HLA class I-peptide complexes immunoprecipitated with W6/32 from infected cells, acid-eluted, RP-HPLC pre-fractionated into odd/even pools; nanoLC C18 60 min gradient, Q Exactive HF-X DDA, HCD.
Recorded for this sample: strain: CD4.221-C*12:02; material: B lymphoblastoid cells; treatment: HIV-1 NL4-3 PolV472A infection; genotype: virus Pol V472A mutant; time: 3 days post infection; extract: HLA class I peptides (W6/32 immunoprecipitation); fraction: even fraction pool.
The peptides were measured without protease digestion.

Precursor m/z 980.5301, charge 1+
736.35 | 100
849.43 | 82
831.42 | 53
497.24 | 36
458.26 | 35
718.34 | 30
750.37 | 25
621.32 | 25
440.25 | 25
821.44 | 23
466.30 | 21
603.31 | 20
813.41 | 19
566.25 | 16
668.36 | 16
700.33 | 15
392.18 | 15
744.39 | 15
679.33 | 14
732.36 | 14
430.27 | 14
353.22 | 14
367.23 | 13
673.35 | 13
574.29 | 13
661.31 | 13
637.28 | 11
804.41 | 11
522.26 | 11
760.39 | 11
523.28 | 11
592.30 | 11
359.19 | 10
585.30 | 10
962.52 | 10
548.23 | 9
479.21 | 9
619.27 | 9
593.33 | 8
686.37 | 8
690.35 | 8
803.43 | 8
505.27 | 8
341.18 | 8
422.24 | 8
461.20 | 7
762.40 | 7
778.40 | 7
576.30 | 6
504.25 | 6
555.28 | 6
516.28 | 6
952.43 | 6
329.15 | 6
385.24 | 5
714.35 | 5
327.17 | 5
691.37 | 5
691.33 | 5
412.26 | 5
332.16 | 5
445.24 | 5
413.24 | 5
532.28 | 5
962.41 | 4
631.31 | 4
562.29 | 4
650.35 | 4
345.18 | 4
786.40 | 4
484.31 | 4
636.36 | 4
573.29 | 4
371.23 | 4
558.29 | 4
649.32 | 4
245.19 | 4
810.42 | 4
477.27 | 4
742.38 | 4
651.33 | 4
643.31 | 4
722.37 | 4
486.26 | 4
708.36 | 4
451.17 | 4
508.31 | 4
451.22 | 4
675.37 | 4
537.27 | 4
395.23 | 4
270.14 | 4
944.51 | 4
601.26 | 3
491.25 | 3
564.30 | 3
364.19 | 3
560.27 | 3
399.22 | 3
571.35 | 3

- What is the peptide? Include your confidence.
  VASSLYDIL 99%

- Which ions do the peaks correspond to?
  245.19 y2; 327.17 b4-18; 345.18 b4; 359.19 internal-ASSL; 364.19 internal-SLY; 392.18 internal-LYD; 430.27 a5; 440.25 b5-18; 451.22 internal-SSLY; 458.26 b5; 479.21 internal-SLYD; 505.27 y4-18; 523.28 y4; 593.33 a6; 603.31 b6-18; 621.32 b6; 636.36 y5; 708.36 a7; 718.34 b7-18; 736.35 b7; 810.42 y7; 821.44 a8; 831.42 b8-18; 849.43 b8; 962.52 parent-18

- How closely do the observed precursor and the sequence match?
  The error is +0.2 ppm relative to the theoretical m/z of 980.5299.

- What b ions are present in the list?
  b4, b5, b6, b7 and b8.

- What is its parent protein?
  Beta-galactosidase (GLB1, P16278, Homo sapiens), residues 289 to 297.

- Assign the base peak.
  That's b7 at m/z 736.35, in other words the first 7 residues (VASSLYD), charge 1+.